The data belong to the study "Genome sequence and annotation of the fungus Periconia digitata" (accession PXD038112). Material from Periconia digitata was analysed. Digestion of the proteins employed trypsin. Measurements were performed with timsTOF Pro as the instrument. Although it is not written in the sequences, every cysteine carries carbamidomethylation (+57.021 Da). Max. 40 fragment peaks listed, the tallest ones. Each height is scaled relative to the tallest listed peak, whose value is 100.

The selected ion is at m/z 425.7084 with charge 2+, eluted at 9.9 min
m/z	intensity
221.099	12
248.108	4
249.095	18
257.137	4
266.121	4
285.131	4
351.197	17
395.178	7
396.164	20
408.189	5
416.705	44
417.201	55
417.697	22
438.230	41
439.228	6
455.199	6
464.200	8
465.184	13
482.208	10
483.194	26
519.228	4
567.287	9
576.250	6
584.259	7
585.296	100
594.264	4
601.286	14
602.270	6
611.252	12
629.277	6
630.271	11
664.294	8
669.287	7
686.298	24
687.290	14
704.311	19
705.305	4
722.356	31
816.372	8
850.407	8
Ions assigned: 351.197: y3; 438.230: y4; 585.296: y5; 722.356: y6; 266.121: b2; 704.311: b6; 567.287: y5-H2O; 248.108: b2-H2O; 249.095: b2-NH3; 395.178: b3-H2O; 396.164: b3-NH3; 482.208: b4-H2O; 483.194: b4-NH3; 629.277: b5-H2O; 630.271: b5-NH3; 686.298: b6-H2O; 687.290: b6-NH3; 416.705: prec-H2O(2+); 417.201: prec-NH3(2+); 850.407: prec; 257.137: HF-CO internal; 285.131: HF internal; 519.228: HFSF internal
Proposed sequence: QHFSFGK (prob. 99%)
Modified residues: none; Explained intensity: 76%; Bonds covered: 5 of 6; Source protein: PH domain-containing protein (PDIGIT_LOCUS1095, A0A9W4U303); Residues: 487-493; Taxon: Periconia digitata; Order not shown by the fragments: F5-G6